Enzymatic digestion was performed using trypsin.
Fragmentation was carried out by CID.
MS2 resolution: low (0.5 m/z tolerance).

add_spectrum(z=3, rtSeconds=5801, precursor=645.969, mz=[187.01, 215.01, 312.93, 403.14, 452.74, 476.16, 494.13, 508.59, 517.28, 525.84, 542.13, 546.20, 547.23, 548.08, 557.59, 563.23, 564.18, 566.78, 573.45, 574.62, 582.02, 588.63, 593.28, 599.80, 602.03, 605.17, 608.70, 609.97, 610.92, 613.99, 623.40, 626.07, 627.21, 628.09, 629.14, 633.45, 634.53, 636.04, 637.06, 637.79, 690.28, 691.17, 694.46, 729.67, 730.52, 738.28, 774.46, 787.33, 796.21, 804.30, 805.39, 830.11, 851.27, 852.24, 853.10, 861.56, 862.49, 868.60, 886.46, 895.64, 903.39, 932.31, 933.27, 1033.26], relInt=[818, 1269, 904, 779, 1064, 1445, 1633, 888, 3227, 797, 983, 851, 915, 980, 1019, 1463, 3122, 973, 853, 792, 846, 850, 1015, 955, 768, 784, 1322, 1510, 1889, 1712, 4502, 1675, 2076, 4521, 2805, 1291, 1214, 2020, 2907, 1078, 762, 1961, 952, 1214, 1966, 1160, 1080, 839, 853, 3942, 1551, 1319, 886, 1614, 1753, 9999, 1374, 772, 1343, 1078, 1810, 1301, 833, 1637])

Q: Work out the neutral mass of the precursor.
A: M = (m/z − 1.00728) × 3 = 1934.885 Da.

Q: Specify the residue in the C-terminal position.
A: Lysine (K).

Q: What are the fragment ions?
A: 494.13 = y4, 932.31 = y7 +QYF, 517.28 = y8²⁺ +T, 623.40 = y10²⁺ +LV, 738.28 = y12²⁺ +MV, 861.56 = y14²⁺ +MD, 215.01 = b2 +DV, 691.17 = b6, 903.39 = b8 +LV, 476.16 = y4-H2O, 886.46 = b15-H2O²⁺, 187.01 = a2, 564.18 = a5, 566.78 = y9²⁺ or b10²⁺, 804.30 = y6 or b7, 933.27 = y7 iso1

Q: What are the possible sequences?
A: {"DVMDMVLVTQYFDTMK": "firm"}

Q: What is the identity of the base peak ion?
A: m/z 861.56 is y14²⁺: the last 14 residues (MDMVLVTQYFDTMK), charge 2+.

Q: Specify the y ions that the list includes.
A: y4, y7, y8, y10, y12 and y14.

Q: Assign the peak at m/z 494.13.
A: What appears at m/z 494.13 is y4, namely the last 4 residues (DTMK), charge 1+.

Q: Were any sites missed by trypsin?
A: No.